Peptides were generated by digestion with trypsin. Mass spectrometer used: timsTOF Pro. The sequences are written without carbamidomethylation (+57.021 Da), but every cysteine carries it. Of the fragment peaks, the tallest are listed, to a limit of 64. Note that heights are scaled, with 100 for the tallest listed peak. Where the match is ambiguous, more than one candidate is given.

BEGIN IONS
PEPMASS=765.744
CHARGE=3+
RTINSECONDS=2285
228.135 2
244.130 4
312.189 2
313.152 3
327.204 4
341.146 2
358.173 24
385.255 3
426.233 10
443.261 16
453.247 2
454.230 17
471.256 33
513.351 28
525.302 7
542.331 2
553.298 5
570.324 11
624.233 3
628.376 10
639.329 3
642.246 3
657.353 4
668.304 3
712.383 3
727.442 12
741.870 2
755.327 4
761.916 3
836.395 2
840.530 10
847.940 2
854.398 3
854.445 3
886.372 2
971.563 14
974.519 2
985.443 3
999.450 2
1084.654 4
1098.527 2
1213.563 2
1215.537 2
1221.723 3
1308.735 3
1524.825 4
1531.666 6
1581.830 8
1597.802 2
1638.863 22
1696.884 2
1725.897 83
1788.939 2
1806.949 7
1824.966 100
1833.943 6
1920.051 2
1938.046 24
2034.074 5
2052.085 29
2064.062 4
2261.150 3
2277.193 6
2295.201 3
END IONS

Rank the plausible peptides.
SGVNIVSGGTDSHLMLVDLRPK [high, 99%]

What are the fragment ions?
228.135 (int(NI)), 244.130 (b_3+), 327.204 (int(VNI)), 341.146 (b_4-NH3+), 358.173 (b_4+), 443.261 (a_5+), 453.247 (b_5-H2O+), 454.230 (b_5-NH3+), 471.256 (b_5+), 513.351 (y_4+), 542.331 (a_6+), 553.298 (b_6-NH3+), 570.324 (b_6+), 628.376 (y_5+), 657.353 (b_7+), 712.383 (y_12++), 727.442 (y_6+), 840.530 (y_7+), 854.445 (b_10-H2O+), 971.563 (y_8+), 1084.654 (y_9+), 1221.723 (y_10+), 1308.735 (y_11+), 1524.825 (y_13+), 1581.830 (y_14+), 1638.863 (y_15+), 1725.897 (y_16+), 1806.949 (y_17-H2O+), 1824.966 (y_17+), 1920.051 (y_18-H2O+), 1938.046 (y_18+), 2034.074 (b_20-H2O+), 2052.085 (b_20+), 2295.201 (parent+)